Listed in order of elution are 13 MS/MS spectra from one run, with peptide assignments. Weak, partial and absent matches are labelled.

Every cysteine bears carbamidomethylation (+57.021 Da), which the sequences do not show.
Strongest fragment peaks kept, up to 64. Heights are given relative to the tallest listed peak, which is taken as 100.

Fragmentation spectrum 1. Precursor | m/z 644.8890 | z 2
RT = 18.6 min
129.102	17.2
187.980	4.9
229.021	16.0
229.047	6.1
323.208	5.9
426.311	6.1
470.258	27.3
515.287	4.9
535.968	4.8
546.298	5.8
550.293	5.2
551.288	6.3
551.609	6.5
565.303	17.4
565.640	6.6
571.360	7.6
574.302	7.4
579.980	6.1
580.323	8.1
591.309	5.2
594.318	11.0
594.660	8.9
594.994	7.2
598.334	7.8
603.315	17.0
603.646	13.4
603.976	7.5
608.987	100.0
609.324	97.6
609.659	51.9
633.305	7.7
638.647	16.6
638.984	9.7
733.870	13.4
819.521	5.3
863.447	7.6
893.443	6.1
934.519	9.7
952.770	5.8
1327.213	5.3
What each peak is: b4 426.31 | y4 470.26 | y9-H2O^2 515.29 | b10^2 571.36 | b7 819.52 | y8 934.52
Candidate sequences:
1. KLLAHQKPPKE - very likely
Explained intensity: 10% | Precursor neutral mass: 1287.763 Da

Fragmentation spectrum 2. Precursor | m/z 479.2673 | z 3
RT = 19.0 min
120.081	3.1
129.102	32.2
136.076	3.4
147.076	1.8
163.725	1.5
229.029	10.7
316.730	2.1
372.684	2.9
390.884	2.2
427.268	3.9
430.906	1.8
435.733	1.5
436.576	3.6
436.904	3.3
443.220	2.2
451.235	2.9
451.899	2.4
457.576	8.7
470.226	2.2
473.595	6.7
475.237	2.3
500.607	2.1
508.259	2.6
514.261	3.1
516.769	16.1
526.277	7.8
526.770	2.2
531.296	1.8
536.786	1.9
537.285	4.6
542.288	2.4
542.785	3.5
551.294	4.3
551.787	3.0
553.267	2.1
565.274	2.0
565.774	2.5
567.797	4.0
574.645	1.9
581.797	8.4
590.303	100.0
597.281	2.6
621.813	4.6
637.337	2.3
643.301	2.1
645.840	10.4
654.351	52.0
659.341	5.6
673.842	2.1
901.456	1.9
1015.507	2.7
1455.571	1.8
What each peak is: immonium F 120.08 | b2^2 129.10 | immonium Y 136.08 | y1 147.08 | y8-NH3^2 451.24 | prec-NH3^3 473.60 | y10-NH3^2 508.26 | y10^2 516.77 | y11^2 590.30 | y12-NH3^2 645.84 | y12^2 654.35 | y8-NH3 901.46 | y10-NH3 1015.51
Candidate sequences:
1. KKFGGPGARARYQ - very likely
Explained intensity: 64% | Precursor neutral mass: 1434.780 Da

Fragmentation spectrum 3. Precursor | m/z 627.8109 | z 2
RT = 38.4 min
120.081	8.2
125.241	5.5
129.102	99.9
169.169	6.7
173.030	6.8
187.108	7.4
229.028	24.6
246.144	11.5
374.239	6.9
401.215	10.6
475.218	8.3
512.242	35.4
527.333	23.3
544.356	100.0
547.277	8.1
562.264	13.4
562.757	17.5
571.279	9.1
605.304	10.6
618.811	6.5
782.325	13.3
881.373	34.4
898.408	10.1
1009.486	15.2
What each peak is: immonium F 120.08 | y2 246.14 | y3 374.24 | b5 475.22 | b10^2 562.26 | prec-H2O^2 618.81 | b7 782.33 | b8 881.37 | b9 1009.49
Candidate sequences:
1. KGSSDFCVKNI - near certain
Explained intensity: 24% | Precursor neutral mass: 1253.607 Da

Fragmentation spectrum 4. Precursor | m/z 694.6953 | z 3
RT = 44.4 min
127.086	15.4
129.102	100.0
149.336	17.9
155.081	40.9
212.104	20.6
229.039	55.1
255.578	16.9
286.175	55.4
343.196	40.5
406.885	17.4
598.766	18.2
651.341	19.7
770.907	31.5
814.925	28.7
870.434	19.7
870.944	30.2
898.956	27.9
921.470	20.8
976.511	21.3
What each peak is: int. GPG 212.10 | y3 286.18 | y4 343.20 | b17^2 898.96
Candidate sequences:
1. KVAVTEGCQPSRVQAQGPGL - toss-up
Precursor neutral mass: 2081.064 Da

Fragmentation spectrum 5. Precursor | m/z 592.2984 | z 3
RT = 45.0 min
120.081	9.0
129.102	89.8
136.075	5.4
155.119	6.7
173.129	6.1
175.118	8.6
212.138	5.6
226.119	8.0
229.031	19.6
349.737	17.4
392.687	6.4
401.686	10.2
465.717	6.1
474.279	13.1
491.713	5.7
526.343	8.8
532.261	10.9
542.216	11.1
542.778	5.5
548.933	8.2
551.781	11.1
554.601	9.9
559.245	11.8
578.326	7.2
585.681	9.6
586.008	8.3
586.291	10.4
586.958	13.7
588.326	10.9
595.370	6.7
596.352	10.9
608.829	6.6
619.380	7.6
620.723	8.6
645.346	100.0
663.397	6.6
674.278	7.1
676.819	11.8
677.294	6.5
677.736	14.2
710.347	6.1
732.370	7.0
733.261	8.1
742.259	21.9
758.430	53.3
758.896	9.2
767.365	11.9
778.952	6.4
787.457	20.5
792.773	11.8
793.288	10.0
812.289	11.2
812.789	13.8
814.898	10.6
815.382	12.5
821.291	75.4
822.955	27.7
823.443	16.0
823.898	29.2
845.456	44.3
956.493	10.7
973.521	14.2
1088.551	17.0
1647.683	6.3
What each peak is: b2-NH3 226.12 | b7-H2O^2 392.69 | b7^2 401.69 | b8^2 465.72 | y3 474.28 | b5-NH3 542.22 | b5 559.25 | prec-H2O^3 586.29 | y4 588.33 | y10^2 608.83 | y5 645.35 | y6 758.43 | y14-H2O^2 814.90 | y14-NH3^2 815.38 | y14^2 823.90 | y7 845.46 | y8-NH3 956.49 | y8 973.52 | y9 1088.55
Candidate sequences:
1. KNNSDKDQSLGNWRI - near certain
Explained intensity: 39% | Precursor neutral mass: 1773.873 Da

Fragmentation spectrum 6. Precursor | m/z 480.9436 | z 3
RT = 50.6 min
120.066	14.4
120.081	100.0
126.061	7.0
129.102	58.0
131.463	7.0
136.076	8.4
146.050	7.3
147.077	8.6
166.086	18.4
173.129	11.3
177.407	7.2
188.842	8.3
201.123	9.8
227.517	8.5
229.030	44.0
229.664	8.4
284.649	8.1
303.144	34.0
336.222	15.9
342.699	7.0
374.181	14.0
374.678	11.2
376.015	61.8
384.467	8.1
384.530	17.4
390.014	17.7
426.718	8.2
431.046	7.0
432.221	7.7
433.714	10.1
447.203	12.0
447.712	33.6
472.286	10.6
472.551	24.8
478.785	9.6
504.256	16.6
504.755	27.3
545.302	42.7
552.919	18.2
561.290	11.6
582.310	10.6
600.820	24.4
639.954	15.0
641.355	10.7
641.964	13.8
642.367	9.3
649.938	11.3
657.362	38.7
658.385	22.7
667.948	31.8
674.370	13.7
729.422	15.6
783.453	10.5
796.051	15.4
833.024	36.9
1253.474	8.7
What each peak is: y3 432.22 | y4 545.30 | b6 641.36 | y5 658.39 | y6 729.42
Candidate sequences:
1. KIINDGAAILRQE - very likely
Explained intensity: 9% | Precursor neutral mass: 1439.809 Da

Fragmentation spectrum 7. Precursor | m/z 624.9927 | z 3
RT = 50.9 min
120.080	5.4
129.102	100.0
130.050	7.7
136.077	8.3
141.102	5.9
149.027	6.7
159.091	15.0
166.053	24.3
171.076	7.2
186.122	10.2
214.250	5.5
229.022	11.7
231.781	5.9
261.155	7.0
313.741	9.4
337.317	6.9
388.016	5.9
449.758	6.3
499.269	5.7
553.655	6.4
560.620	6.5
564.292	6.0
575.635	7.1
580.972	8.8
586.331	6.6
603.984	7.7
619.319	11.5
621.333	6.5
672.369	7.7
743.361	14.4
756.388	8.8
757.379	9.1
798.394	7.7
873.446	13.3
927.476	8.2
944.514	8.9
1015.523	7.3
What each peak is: immonium F 120.08 | immonium W 159.09 | b2 186.12 | y2 261.16 | y4 499.27 | prec-NH3^3 619.32 | y10-H2O^2 621.33 | b7 743.36 | b13^2 756.39 | b14-NH3^2 798.39 | y8 944.51
Candidate sequences:
1. KGVEAEEWGKFLHTKN - very likely
Explained intensity: 25% | Precursor neutral mass: 1871.956 Da

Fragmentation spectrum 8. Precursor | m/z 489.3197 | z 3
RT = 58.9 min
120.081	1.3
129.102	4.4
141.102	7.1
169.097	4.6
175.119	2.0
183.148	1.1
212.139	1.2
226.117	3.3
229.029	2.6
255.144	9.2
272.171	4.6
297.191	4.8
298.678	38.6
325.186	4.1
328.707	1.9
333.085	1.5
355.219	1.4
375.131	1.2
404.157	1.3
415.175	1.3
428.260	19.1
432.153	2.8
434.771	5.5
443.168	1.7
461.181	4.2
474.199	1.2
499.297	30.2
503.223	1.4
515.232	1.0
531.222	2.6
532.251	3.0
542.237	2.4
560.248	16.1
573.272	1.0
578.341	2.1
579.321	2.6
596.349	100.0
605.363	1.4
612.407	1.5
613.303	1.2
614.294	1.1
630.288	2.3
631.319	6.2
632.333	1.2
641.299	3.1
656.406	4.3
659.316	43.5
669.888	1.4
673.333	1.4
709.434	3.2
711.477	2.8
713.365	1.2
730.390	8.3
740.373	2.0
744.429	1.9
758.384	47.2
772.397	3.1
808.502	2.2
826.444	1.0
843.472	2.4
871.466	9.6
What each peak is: y1-H2O 129.10 | b3-H2O^2 141.10 | y7^2 328.71 | b6 612.41 | y7 656.41 | b7 711.48
Candidate sequences:
1. KLGLSLVVPGGGIKK - toss-up
Precursor neutral mass: 1464.937 Da
Likely interfering peptide: KGCDVVVIPAGVPR/3 at m/z 489.61, with y1 175.12 | y2 272.17 | y4 428.26 | b4 461.18 | y5 499.30 | b5 560.25 | y6 596.35 | b6 659.32 | y7 709.43 | b7 758.38 | y8 808.50 | b8 871.47

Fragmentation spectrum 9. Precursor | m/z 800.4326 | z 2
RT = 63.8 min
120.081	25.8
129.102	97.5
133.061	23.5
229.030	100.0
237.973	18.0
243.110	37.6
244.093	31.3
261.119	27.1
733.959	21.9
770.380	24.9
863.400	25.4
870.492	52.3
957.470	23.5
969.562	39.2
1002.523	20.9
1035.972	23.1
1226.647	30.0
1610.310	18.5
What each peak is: y1 133.06 | y2-H2O 243.11 | y2-NH3 244.09 | y2 261.12 | b8 870.49 | b9 969.56
Candidate sequences:
1. KIIEGTEVVQEIQN - very likely
Explained intensity: 33% | Precursor neutral mass: 1598.851 Da

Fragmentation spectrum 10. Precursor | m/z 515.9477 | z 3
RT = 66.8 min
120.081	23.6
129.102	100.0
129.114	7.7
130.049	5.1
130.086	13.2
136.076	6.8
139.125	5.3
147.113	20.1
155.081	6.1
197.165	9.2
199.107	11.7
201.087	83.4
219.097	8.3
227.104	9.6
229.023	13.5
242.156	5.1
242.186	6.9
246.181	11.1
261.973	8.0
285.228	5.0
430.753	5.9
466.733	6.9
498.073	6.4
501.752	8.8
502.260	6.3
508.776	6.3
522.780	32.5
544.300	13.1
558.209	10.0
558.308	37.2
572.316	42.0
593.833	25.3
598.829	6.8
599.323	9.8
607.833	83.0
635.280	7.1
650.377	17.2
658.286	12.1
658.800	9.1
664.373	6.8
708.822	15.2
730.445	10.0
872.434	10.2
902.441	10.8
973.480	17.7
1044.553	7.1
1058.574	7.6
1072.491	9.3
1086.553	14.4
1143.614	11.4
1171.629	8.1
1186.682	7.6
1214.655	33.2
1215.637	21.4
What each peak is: immonium R 129.11 | y2-H2O 201.09 | y2 219.10 | b2 242.19 | b9^2 522.78 | b10^2 572.32 | b11-H2O^2 598.83 | b11-NH3^2 599.32 | b11^2 607.83 | b12^2 664.37 | b9 1044.55 | b10 1143.61 | b11 1214.66
Candidate sequences:
1. KLTGMERDLVAIEA - very likely
Explained intensity: 38% | Precursor neutral mass: 1544.821 Da

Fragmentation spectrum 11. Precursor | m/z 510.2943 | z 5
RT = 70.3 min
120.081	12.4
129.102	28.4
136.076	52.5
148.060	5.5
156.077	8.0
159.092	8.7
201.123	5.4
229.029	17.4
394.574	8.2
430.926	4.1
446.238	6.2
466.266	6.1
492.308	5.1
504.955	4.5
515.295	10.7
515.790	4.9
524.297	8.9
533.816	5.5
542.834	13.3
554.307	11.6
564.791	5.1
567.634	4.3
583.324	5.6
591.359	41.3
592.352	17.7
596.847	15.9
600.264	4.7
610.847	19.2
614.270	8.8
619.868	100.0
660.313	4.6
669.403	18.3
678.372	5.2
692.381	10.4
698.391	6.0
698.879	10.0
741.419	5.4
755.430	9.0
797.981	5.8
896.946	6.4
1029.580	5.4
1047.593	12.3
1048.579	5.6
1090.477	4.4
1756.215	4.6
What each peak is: immonium Y 136.08 | y10^3 394.57 | y8^2 492.31 | b10-H2O^2 515.30 | b10^2 524.30 | y9^2 542.83 | y10^2 591.36 | y11^2 619.87 | y12^2 669.40 | b10-H2O 1029.58 | b10 1047.59
Candidate sequences:
1. KVKYVDLGGSYVGPTQNRILRLA - very likely
Explained intensity: 49% | Precursor neutral mass: 2546.435 Da

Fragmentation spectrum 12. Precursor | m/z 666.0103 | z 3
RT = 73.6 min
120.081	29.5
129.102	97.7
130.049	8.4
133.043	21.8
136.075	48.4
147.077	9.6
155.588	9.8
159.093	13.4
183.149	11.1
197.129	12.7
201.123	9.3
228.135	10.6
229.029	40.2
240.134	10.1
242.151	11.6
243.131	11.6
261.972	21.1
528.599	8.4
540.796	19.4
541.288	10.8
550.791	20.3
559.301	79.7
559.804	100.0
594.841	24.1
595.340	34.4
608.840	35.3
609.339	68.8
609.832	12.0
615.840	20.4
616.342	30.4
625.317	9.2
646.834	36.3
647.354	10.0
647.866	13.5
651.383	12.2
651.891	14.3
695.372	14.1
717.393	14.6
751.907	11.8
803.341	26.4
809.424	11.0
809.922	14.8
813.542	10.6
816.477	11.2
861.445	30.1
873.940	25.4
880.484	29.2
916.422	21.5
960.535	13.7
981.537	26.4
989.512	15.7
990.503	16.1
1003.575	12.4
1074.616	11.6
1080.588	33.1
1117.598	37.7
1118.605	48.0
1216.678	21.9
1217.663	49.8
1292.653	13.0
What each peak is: b2-H2O^2 120.08 | immonium C(cam) 133.04 | y2-H2O 201.12 | b2-NH3 240.13 | y10^2 540.80 | y13-H2O^2 717.39 | b6 803.34 | y15-H2O^2 861.45 | y8 880.48 | b7 916.42 | y9 981.54 | y10 1080.59
Candidate sequences:
1. KQQCEELVTGTVRTFSL - very likely
Explained intensity: 19% | Precursor neutral mass: 1995.009 Da

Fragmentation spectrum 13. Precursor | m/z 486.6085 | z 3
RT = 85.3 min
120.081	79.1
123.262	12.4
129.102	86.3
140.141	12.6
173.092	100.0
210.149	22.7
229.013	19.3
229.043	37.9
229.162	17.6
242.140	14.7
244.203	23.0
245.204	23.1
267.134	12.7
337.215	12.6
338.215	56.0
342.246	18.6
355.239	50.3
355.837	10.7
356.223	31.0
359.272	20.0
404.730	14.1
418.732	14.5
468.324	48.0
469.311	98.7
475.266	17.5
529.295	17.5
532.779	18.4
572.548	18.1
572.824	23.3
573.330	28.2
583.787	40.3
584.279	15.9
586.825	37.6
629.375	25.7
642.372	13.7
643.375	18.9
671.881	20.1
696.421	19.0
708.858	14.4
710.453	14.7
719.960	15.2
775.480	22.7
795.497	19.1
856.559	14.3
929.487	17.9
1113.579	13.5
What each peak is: y2 173.09 | b5 529.30 | b10^2 586.83 | b6 642.37 | b11^2 643.38 | b12^2 671.88
Candidate sequences:
1. KTIADIIRTCLGP - very likely
Explained intensity: 16% | Precursor neutral mass: 1456.804 Da

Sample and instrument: Sample from Homo sapiens. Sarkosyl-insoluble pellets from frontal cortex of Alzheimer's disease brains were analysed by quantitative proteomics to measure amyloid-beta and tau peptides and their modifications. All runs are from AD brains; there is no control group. Sample conditions: material: frontal cortex; clinical group: Alzheimer's disease. Digestion enzyme: Lys-N. Spectra were recorded on Orbitrap Eclipse using HCD fragmentation.